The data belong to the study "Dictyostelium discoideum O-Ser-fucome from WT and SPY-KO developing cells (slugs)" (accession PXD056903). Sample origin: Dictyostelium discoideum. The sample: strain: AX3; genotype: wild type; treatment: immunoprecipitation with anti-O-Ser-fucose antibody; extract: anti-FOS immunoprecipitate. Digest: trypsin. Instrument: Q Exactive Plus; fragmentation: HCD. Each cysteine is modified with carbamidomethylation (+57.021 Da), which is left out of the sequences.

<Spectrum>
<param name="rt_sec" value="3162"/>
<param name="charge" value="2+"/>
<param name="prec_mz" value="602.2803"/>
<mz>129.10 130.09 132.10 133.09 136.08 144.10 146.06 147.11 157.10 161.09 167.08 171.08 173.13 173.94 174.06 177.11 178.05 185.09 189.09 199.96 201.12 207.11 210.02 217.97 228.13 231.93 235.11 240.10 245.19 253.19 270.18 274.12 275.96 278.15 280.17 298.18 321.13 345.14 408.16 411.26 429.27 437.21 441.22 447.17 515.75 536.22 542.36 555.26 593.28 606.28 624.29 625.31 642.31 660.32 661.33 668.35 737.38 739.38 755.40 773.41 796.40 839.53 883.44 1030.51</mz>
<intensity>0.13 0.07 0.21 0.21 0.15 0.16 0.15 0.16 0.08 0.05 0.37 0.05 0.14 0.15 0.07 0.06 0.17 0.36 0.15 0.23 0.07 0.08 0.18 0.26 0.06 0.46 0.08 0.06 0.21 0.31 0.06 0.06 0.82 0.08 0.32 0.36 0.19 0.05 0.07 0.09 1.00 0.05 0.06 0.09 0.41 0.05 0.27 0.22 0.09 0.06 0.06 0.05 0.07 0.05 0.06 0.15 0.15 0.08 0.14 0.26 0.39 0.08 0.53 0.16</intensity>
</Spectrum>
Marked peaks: 129.10 = y1-H2O; 130.09 = y1-NH3; 136.08 = Imm-Y; 146.06 = a1; 147.11 = y1; 174.06 = b1; 278.15 = y2; 321.13 = b2; 408.16 = b3; 441.22 = y3; 447.17 = b4-H2O; 515.75 = y9++; 536.22 = b5; 555.26 = y4; 593.28 = precursor-H2O++; 668.35 = y5; 739.38 = y6; 796.40 = y7; 883.44 = y8; 1030.51 = y9
Best hit: (ac)-MFSGALNYMK [99%]
Modified residues: acetylation on the N-terminus
Precursor mass error: -0.3 ppm
Explained intensity: 29%
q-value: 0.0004
Protein match: Oxysterol-binding protein 8 (osbH, Q54QP6)
Location: 1-10
Species: Dictyostelium discoideum
Precursor neutral mass: 1202.546 Da
Order taken from the database: none